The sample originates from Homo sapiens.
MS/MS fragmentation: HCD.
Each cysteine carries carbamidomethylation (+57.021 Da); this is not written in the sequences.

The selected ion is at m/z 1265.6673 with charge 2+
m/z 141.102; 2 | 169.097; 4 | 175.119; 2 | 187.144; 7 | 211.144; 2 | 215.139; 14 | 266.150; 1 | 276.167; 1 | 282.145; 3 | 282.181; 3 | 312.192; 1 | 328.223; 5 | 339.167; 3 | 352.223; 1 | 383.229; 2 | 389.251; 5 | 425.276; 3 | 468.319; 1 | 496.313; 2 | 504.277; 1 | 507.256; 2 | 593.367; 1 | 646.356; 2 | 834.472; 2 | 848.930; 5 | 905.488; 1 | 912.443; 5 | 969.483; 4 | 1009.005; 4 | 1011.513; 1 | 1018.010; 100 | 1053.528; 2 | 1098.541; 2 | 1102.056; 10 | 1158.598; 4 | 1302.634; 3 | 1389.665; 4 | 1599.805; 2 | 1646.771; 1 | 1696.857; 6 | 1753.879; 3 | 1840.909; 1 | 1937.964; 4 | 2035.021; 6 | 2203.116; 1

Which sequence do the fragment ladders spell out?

The precursor ion at m/z 1265.6673 carries charge 2+, so its neutral mass is 2529.320 Da.

Stepping through the y ions from the C-terminus, beginning from water plus a proton (19.018):
y1 175.119: +156.101 = R
y2 276.167: +101.048 = T
y3 389.251: +113.084 = L/I
y4 504.277: +115.026 = D
y(n) 912.443: +408.166 = a gap, left open
y(n) 1011.513: +99.070 = V
y(n) 1098.541: +87.028 = S
y(n) 1302.634: +204.093 = a gap that may be F + G (this step gives no order)
y(n) 1389.665: +87.031 = S
y(n) 1599.805: +210.140 = a gap that may be L/I + P (this step gives no order)
y(n) 1696.857: +97.052 = P
y(n) 1753.879: +57.022 = G
y(n) 1840.909: +87.030 = S
y(n) 1937.964: +97.055 = P
y(n) 2035.021: +97.057 = P
y(n) 2203.116: +168.095 = a gap that may be A + P (this step gives no order)
Between the last y ion and the whole peptide (MH+): 327.21 = a gap, left open

b ladder as read from the N-terminus, with a proton (1.007) as the base:
b2 215.139: +214.132 = a gap that may be L/I + T (this step gives no order)
b3 328.223: +113.084 = L/I
b4 425.276: +97.053 = P
b5 496.313: +71.037 = A
b6 593.367: +97.054 = P
b(n) 834.472: +241.105 = a gap, left open

Together the steps give (214.132 Da)LPAPPSGP(210.140 Da)S(204.093 Da)SV(408.166 Da)DLTR, with each open stretch written as its mass. Any L could be I.

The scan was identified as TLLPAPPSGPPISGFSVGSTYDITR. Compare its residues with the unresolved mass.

TL accounts for the 214.132 gap (calc. 214.132).
PI accounts for the 210.140 gap (calc. 210.137).
GF accounts for the 204.093 gap (calc. 204.090).
GSTY accounts for the 408.166 gap (calc. 408.164).
The whole peptide comes to 2529.312 Da, against 2529.320 measured.

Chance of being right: 99%
Fragment assignments:
141.102 → int. PA-CO
169.097 → int. PA
175.119 → y1
187.144 → a2
211.144 → int. LP
215.139 → b2
266.150 → int. PAP
276.167 → y2
282.145 → int. PPS
282.181 → int. LPA
328.223 → b3
339.167 → int. PPSG
389.251 → y3
425.276 → b4
468.319 → a5
496.313 → b5
504.277 → y4
507.256 → int. PAPPSG
593.367 → b6
834.472 → b9
848.930 → y16²⁺
912.443 → y8
969.483 → y19²⁺
1009.005 → y20-H2O²⁺
1011.513 → y9
1018.010 → y20²⁺
1053.528 → y21²⁺
1098.541 → y10
1102.056 → y22²⁺
1158.598 → y23²⁺
1302.634 → y12
1389.665 → y13
1599.805 → y15
1696.857 → y16
1753.879 → y17
1840.909 → y18
1937.964 → y19
2035.021 → y20
2203.116 → y22